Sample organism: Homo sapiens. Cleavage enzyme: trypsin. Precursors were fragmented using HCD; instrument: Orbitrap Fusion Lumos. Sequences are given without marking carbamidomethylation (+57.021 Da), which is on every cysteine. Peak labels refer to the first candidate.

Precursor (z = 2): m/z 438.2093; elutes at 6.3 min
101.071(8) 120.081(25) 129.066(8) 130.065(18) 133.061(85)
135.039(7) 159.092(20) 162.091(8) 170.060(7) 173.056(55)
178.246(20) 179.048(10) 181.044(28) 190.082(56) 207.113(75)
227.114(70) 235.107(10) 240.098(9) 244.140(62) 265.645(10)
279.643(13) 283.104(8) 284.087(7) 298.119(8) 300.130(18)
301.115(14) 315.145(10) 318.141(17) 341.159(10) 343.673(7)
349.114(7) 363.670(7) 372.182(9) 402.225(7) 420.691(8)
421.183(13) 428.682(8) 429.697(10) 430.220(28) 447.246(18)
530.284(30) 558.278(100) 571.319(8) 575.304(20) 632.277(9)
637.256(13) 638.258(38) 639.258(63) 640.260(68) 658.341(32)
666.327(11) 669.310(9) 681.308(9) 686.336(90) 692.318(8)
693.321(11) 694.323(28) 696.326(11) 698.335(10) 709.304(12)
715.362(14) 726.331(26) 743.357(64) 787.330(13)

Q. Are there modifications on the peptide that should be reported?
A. The answer is no.

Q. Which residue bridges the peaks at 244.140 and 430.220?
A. Peak-to-peak difference 186.080; matches tryptophan (W), residue mass 186.079.

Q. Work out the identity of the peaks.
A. y1 +N 133.061, y2 +G 190.082, y3 +Q 318.141, y5 +WQ 632.277, b2 +SR 244.140, b3 +W 430.220, b4 +Q 558.278, b4^2+ 279.643, b5 +Q 686.336, b5^2+ 343.673, b6 +G 743.357, b6^2+ 372.182, y2-NH3 173.056, y3-H2O 300.130, y3-NH3 301.115, b2-NH3 227.114, b5-NH3 669.310, b6-NH3 726.331, b6-NH3^2+ 363.670, a3 402.225, a4 530.284, a5 658.341, a6 715.362, p-NH3^2+ 429.697, internal-WQ 315.145, imm(Q) 101.071, imm(W) 159.092

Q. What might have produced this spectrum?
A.
1. SRWQQGN (highly likely)

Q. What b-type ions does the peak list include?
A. b2, b3, b4, b5 and b6.